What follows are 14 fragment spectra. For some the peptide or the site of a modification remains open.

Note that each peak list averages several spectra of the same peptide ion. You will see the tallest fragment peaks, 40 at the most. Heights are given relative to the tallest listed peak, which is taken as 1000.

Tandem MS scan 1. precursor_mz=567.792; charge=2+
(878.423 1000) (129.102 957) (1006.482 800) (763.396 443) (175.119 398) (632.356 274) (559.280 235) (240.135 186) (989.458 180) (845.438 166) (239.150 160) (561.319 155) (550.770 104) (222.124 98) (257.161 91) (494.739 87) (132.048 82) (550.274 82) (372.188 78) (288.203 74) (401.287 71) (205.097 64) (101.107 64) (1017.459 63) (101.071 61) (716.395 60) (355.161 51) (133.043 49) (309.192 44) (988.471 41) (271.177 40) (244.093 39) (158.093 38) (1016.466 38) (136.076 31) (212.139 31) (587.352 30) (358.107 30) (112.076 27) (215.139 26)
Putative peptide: KQDMAC(+57.02)LIR (very strong, 99%)
Peak labels: 175.12 is y1 | 288.20 is y2 | 401.29 is y3 | 561.32 is y4 | 632.36 is y5 | 763.40 is y6 | 878.42 is y7 | 1006.48 is y8 | 257.16 is b2 | 372.19 is b3 | 158.09 is y1-NH3 | 271.18 is y2-NH3 | 988.47 is y8-H2O | 989.46 is y8-NH3 | 494.74 is y8-H2O^2+ | 239.15 is b2-H2O | 240.14 is b2-NH3 | 355.16 is b3-NH3 | 101.11 is a1 | 559.28 is parent-NH3^2+ | 244.09 is int(QD) | 101.07 is imm Q | 133.04 is imm C(cam)

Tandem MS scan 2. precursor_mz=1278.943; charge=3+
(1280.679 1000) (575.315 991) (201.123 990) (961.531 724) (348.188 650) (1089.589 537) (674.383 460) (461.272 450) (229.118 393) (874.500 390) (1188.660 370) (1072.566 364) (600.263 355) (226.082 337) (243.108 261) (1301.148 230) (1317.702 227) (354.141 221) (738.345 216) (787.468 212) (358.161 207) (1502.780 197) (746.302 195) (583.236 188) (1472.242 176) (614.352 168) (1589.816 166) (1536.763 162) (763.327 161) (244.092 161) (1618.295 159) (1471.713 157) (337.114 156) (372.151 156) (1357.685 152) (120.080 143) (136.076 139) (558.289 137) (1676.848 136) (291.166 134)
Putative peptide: DIENQYETQITQIEHEVSSSGQEVQSSAKEVTQL (weak, 60%)
Peak labels: 1301.15 is y24^2+ | 1357.69 is y25^2+ | 1472.24 is y27^2+ | 1536.76 is y28^2+ | 1618.30 is y29^2+ | 229.12 is b2 | 358.16 is b3 | 600.26 is b5 | 763.33 is b6 | 1072.57 is y10-H2O | 583.24 is b5-NH3 | 746.30 is b6-NH3 | 201.12 is a2 | 354.14 is int(ENQ-H2O) | 372.15 is int(ENQ) | 136.08 is imm Y

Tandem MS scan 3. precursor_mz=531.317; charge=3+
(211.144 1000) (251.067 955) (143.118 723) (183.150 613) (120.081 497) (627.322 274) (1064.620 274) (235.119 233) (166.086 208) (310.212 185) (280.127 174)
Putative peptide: GLPLFPLVKPHINF (strong, 90%)
Peak labels: 166.09 is y1 | 280.13 is y2 | 627.32 is y5 | 1064.62 is y9 | 143.12 is a2 | 183.15 is int(LP-CO) | 211.14 is int(LP) | 235.12 is int(PH) | 310.21 is int(PLV) | 120.08 is imm F

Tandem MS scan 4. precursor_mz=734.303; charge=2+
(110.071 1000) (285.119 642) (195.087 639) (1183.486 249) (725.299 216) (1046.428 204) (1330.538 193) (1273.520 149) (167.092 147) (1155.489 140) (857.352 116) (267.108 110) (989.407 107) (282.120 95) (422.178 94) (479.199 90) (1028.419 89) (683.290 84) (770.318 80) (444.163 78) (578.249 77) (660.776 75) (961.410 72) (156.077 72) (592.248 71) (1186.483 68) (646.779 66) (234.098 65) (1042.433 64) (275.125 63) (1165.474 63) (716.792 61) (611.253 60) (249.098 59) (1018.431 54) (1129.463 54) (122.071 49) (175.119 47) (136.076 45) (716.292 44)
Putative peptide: HGSGSGQSSGFGHHE (very strong, 99%)
Peak labels: 285.12 is y2 | 422.18 is y3 | 479.20 is y4 | 683.29 is y6 | 770.32 is y7 | 857.35 is y8 | 1042.43 is y10 | 1129.46 is y11 | 1186.48 is y12 | 1273.52 is y13 | 1330.54 is y14 | 195.09 is b2 | 282.12 is b3 | 611.25 is b7 | 989.41 is b11 | 1046.43 is b12 | 1183.49 is b13 | 592.25 is b13^2+ | 660.78 is b14^2+ | 267.11 is y2-H2O | 1028.42 is b12-H2O | 1165.47 is b13-H2O | 167.09 is a2 | 961.41 is a11 | 1018.43 is a12 | 1155.49 is a13 | 725.30 is parent-H2O^2+ | 275.13 is int(HH) | 110.07 is imm H

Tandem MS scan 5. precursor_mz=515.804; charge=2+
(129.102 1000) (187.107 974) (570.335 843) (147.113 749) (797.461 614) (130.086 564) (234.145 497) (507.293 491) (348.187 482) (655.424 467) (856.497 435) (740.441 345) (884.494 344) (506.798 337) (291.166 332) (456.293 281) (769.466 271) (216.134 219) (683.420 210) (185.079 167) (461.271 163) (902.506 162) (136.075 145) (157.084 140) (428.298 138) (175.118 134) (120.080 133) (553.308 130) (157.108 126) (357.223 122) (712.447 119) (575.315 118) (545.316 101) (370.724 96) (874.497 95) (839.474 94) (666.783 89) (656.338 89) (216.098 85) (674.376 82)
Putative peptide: RSLVNLGGSK (very strong, 99%)
Peak labels: 147.11 is y1 | 234.15 is y2 | 291.17 is y3 | 348.19 is y4 | 461.27 is y5 | 575.32 is y6 | 674.38 is y7 | 874.50 is y9 | 357.22 is b3 | 456.29 is b4 | 570.34 is b5 | 683.42 is b6 | 740.44 is b7 | 370.72 is b7^2+ | 797.46 is b8 | 884.49 is b9 | 129.10 is y1-H2O | 130.09 is y1-NH3 | 216.13 is y2-H2O | 553.31 is b5-NH3 | 428.30 is a4 | 655.42 is a6 | 712.45 is a7 | 769.47 is a8 | 856.50 is a9 | 506.80 is parent-H2O^2+ | 507.29 is parent-NH3^2+

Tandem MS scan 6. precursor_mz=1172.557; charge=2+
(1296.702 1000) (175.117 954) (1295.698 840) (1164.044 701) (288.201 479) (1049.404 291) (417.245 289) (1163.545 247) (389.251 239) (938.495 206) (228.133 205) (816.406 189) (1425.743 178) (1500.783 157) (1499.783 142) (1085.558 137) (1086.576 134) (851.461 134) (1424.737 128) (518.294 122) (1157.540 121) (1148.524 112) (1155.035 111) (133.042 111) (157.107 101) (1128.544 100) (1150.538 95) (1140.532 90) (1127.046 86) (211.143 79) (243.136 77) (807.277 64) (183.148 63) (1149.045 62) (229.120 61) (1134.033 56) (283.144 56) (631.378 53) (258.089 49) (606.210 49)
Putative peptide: RC(+57.02)C(+57.02)ESNLEPLFSGYIETLR (very strong, 99%)
Peak labels: 175.12 is y1 | 288.20 is y2 | 389.25 is y3 | 518.29 is y4 | 631.38 is y5 | 851.46 is y7 | 938.50 is y8 | 1085.56 is y9 | 1295.70 is y11 | 1424.74 is y12 | 606.21 is b4 | 807.28 is b6 | 1049.40 is b8 | 157.11 is y1-H2O | 1163.55 is parent-H2O^2+ | 1164.04 is parent-NH3^2+ | 183.15 is int(PL-CO) | 211.14 is int(PL) | 228.13 is int(NL) | 243.14 is int(LE) | 133.04 is imm C(cam) | 1086.58 is y9 iso1 | 1296.70 is y11 iso1 | 1425.74 is y12 iso1

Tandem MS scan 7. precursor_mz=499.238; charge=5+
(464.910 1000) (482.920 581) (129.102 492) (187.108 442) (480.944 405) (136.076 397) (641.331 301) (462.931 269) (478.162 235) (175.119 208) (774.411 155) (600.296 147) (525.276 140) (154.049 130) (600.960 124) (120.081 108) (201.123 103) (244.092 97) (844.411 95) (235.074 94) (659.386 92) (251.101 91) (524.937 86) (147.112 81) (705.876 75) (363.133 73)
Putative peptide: SM(+15.99)QDVVEDYKSKYEDEINKR (strong, 90%)
Peak labels: 175.12 is y1 | 659.39 is y5 | 774.41 is y6 | 641.33 is y10^2+ | 524.94 is y12^3+ | 844.41 is y13^2+ | 235.07 is b2 | 363.13 is b3 | 478.16 is b4 | 136.08 is imm Y | 525.28 is y12^3+ iso1

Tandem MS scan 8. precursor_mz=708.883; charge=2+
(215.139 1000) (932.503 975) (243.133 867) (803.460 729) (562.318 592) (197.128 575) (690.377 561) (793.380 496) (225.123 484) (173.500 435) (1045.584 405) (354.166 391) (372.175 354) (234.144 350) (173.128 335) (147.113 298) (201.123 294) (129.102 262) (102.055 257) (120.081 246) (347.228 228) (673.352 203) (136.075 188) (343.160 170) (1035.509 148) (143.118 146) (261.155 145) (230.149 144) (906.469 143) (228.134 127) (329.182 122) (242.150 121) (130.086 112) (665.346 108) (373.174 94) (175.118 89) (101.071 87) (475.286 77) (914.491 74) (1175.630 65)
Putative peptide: ELEIELQSQLSK (very strong, 99%)
Peak labels: 147.11 is y1 | 234.14 is y2 | 347.23 is y3 | 475.29 is y4 | 562.32 is y5 | 690.38 is y6 | 803.46 is y7 | 932.50 is y8 | 1045.58 is y9 | 243.13 is b2 | 372.18 is b3 | 129.10 is y1-H2O | 130.09 is y1-NH3 | 673.35 is y6-NH3 | 914.49 is y8-H2O | 225.12 is b2-H2O | 354.17 is b3-H2O | 102.06 is a1 | 215.14 is a2 | 173.13 is int(LS-CO) | 201.12 is int(LS) | 242.15 is int(LQ) | 329.18 is int(LQS) | 101.07 is imm Q | 373.17 is b3 iso1

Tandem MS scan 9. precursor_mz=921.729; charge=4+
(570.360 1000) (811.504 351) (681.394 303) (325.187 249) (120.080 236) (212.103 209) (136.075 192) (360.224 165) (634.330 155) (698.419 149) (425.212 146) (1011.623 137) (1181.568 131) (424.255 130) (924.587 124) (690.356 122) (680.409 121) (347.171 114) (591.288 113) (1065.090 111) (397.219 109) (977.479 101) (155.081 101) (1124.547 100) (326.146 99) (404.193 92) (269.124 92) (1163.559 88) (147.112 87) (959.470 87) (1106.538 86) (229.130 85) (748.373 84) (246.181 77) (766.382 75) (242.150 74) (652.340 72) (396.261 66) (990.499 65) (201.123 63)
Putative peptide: GGPGGVGGLGGPGGFGPGGYPGGIHEVSVNQSLLQPLNVK (strong, 90%)
Peak labels: 147.11 is y1 | 246.18 is y2 | 360.22 is y3 | 570.36 is y5 | 698.42 is y6 | 811.50 is y7 | 924.59 is y8 | 1011.62 is y9 | 1065.09 is y20^2+ | 212.10 is b3 | 269.12 is b4 | 326.15 is b5 | 425.21 is b6 | 652.34 is b9 | 766.38 is b11 | 977.48 is b14 | 1124.55 is b15 | 1181.57 is b16 | 681.39 is y6-NH3 | 634.33 is b9-H2O | 748.37 is b11-H2O | 959.47 is b14-H2O | 1106.54 is b15-H2O | 1163.56 is b16-H2O | 397.22 is a6 | 155.08 is int(GP) | 201.12 is int(SL) | 242.15 is int(LQ) | 325.19 is int(PLN) | 424.26 is int(PLNV) | 591.29 is int(PGGIHE) | 120.08 is imm F | 136.08 is imm Y

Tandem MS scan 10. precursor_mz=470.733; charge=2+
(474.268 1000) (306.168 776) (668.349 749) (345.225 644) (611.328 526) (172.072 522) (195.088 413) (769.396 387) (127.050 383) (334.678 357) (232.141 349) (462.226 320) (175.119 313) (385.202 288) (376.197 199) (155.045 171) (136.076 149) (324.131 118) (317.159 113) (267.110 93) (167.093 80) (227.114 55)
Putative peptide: GNTGHEIGR (very strong, 99%)
Peak labels: 175.12 is y1 | 232.14 is y2 | 345.23 is y3 | 474.27 is y4 | 611.33 is y5 | 306.17 is y5^2+ | 668.35 is y6 | 334.68 is y6^2+ | 769.40 is y7 | 385.20 is y7^2+ | 172.07 is b2 | 376.20 is y7-H2O^2+ | 155.05 is b2-NH3 | 462.23 is parent-NH3^2+ | 167.09 is int(GH-CO) | 195.09 is int(GH) | 267.11 is int(HE) | 324.13 is int(GHE)

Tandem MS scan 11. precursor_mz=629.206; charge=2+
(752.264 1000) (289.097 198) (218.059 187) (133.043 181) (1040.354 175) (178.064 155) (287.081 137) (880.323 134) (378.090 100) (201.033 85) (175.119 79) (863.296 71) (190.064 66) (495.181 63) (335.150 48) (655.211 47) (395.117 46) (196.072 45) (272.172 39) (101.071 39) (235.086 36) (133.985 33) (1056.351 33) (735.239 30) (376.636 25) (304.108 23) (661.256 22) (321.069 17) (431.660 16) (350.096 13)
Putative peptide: GC(+57.02)C(+57.02)QPC(+57.02)C(+57.02)C(+57.02)R (very strong, 99%)
Peak labels: 175.12 is y1 | 335.15 is y2 | 495.18 is y3 | 655.21 is y4 | 752.26 is y5 | 376.64 is y5^2+ | 880.32 is y6 | 1040.35 is y7 | 218.06 is b2 | 378.09 is b3 | 735.24 is y5-NH3 | 863.30 is y6-NH3 | 190.06 is a2 | 350.10 is a3 | 289.10 is int(C(+57.02)Q) | 321.07 is int(C(+57.02)C(+57.02)) | 101.07 is imm Q | 133.04 is imm C(cam)

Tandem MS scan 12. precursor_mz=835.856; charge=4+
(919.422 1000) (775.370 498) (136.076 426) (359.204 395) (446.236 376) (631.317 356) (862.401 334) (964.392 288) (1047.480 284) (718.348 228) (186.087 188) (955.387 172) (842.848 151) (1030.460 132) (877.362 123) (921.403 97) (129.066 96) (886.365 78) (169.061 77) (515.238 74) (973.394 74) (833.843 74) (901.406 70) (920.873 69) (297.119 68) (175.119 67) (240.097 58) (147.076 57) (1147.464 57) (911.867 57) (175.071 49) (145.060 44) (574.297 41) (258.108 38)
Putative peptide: SSTGQSSSHGQHGSGSSQSSSYGQQGSGSGQSPSR (strong, 90%)
Peak labels: 175.12 is y1 | 359.20 is y3 | 446.24 is y4 | 574.30 is y5 | 631.32 is y6 | 718.35 is y7 | 775.37 is y8 | 862.40 is y9 | 919.42 is y10 | 1047.48 is y11 | 175.07 is b2 | 842.85 is b18^2+ | 886.37 is b19^2+ | 973.39 is b21^2+ | 1147.46 is b24^2+ | 901.41 is y10-H2O | 1030.46 is y11-NH3 | 515.24 is y11-H2O^2+ | 258.11 is b3-H2O | 833.84 is b18-H2O^2+ | 877.36 is b19-H2O^2+ | 920.87 is b20-H2O^2+ | 964.39 is b21-H2O^2+ | 147.08 is a2 | 145.06 is int(GS) | 186.09 is int(GQ) | 136.08 is imm Y

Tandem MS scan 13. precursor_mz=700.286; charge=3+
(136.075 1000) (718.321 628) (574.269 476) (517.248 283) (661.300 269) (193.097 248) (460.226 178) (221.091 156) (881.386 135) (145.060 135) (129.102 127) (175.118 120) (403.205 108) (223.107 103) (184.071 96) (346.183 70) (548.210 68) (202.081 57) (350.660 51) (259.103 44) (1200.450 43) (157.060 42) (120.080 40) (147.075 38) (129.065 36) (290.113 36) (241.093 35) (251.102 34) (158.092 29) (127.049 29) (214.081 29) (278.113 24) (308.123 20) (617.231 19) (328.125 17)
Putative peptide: GYGSGGSSYGSGGGSYGSGGGGGGGR (strong, 90%)
Peak labels: 175.12 is y1 | 346.18 is y4 | 403.21 is y5 | 460.23 is y6 | 517.25 is y7 | 574.27 is y8 | 661.30 is y9 | 718.32 is y10 | 881.39 is y11 | 221.09 is b2 | 278.11 is b3 | 158.09 is y1-NH3 | 350.66 is y10-H2O^2+ | 548.21 is b7-H2O | 1200.45 is b15-H2O | 193.10 is a2 | 127.05 is int(GS-H2O) | 145.06 is int(GS) | 184.07 is int(GSG-H2O) | 202.08 is int(GSG) | 223.11 is int(SY-CO) | 251.10 is int(SY) | 259.10 is int(GSGG) | 290.11 is int(YGS-H2O) | 308.12 is int(YGS) | 136.08 is imm Y

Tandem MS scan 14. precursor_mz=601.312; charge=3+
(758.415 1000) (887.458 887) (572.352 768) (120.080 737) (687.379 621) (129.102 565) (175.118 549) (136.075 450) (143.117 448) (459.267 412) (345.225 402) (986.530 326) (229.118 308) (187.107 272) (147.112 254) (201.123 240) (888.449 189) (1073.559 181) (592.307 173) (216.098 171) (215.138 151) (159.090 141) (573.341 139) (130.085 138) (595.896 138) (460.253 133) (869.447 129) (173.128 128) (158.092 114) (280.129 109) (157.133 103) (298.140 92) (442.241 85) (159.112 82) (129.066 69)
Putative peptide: EQALRMSVEADINGLR (very strong, 98%)
Peak labels: 175.12 is y1 | 345.23 is y3 | 459.27 is y4 | 572.35 is y5 | 687.38 is y6 | 758.42 is y7 | 887.46 is y8 | 986.53 is y9 | 1073.56 is y10 | 158.09 is y1-NH3 | 869.45 is y8-H2O | 159.11 is int(SV-CO) | 187.11 is int(SV) | 201.12 is int(VE-CO) | 229.12 is int(VE) | 888.45 is y8 iso1

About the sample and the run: The sample derives from Homo sapiens. MS2 fragmentation method: HCD.